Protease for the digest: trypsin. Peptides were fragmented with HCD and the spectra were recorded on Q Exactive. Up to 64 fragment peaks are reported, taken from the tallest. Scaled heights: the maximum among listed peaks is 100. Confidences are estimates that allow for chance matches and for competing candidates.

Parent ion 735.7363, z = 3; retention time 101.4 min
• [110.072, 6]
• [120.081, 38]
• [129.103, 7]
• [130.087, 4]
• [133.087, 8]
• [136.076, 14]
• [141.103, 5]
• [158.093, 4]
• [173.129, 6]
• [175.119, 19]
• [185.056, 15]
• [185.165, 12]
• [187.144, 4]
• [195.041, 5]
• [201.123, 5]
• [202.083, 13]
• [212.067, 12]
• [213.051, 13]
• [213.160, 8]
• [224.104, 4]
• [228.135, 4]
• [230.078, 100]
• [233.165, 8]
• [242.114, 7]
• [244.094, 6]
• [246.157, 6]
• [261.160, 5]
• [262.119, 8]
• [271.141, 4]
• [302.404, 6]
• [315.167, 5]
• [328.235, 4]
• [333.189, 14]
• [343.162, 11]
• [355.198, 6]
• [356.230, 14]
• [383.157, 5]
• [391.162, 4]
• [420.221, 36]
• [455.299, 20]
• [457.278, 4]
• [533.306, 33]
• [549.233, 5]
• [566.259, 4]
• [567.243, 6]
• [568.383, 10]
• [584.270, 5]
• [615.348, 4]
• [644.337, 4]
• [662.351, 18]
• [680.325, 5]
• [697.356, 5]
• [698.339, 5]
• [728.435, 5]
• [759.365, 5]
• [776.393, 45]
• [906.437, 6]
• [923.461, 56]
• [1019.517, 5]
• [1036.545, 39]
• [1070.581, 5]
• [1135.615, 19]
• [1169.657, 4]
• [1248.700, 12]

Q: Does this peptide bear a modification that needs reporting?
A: Yes, as follows: a diglycine remnant of ubiquitin on K8.

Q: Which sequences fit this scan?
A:
* DNLGTTIK[GG]LVIFNELSSAR	almost certain

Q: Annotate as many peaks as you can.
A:
  230.078 b2
  923.461 y8
  776.393 y7
  1036.545 y9
  120.081 immonium F
  420.221 y4
  533.306 y5
  455.299 K[GG]LV internal
  175.119 y1
  1135.615 y10
  662.351 y6
  356.230 IK[GG] internal
  333.189 y3
  213.051 b2-NH3
  202.083 a2
  212.067 b2-H2O
  185.165 LV-CO internal
  1248.700 y11
  343.162 b3
  568.383 IK[GG]LV internal
  213.160 LV internal
  233.165 IF-CO internal
  262.119 FN internal
  173.129 LS-CO internal
  244.094 NE internal
  906.437 y8-NH3
  246.157 y2
  383.157 b4-NH3
  697.356 b7-H2O
  759.365 y7-NH3
  1019.517 y9-NH3
  584.270 b6-H2O
  315.167 a3
  1070.581 b9
  698.339 b7-NH3
  201.123 LS internal
  261.160 IF internal
  457.278 TIK[GG] internal
  391.162 FNE internal
  158.093 y1-NH3
  644.337 y6-H2O
  228.135 NL internal
  1169.657 b10
  328.235 IK[GG]-CO internal

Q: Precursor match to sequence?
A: Referenced to the computed m/z of 735.7340, the error is +3.2 ppm.

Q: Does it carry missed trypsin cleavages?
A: No missed sites.